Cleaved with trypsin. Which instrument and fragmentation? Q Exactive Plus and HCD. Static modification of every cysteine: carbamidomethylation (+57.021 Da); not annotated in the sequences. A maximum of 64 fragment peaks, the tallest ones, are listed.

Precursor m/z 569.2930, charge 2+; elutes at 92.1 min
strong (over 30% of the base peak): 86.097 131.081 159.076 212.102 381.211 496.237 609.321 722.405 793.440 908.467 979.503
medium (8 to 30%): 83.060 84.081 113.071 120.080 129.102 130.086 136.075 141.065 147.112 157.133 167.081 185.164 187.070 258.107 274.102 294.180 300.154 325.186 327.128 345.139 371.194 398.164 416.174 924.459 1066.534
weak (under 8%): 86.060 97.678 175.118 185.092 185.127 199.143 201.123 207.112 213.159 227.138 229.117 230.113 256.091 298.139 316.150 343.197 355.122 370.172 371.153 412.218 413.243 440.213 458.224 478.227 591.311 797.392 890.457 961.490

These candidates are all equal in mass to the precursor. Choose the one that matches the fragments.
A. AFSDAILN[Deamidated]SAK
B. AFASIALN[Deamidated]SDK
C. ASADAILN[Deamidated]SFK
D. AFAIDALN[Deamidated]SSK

Candidate C: ASADAILN[Deamidated]SFK.

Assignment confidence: almost certain
Labelled peaks: {"84.081": "Imm-K-17", "86.097": "Imm-L/I", "120.080": "Imm-F", "129.102": "y_1-18", "130.086": "y_1-17", "131.081": "a_2", "141.065": "b_2-18", "147.112": "y_1", "157.133": "internal-AI-28", "159.076": "b_2", "185.127": "internal-AI", "187.070": "internal-AD", "201.123": "internal-LN[Deamidated]-28", "212.102": "b_3-18", "229.117": "internal-LN[Deamidated]", "230.113": "b_3", "256.091": "internal-SAD-18", "258.107": "internal-ADA", "274.102": "internal-SAD", "294.180": "y_2", "298.139": "internal-LN[Deamidated]S-18", "300.154": "internal-DAI", "316.150": "internal-LN[Deamidated]S", "327.128": "b_4-18", "345.139": "b_4", "381.211": "y_3", "398.164": "b_5-18", "416.174": "b_5", "478.227": "y_4-18", "496.237": "y_4", "591.311": "y_5-18", "609.321": "y_5", "722.405": "y_6", "793.440": "y_7", "890.457": "y_8-18", "908.467": "y_8", "961.490": "y_9-18", "979.503": "y_9", "1066.534": "y_10"}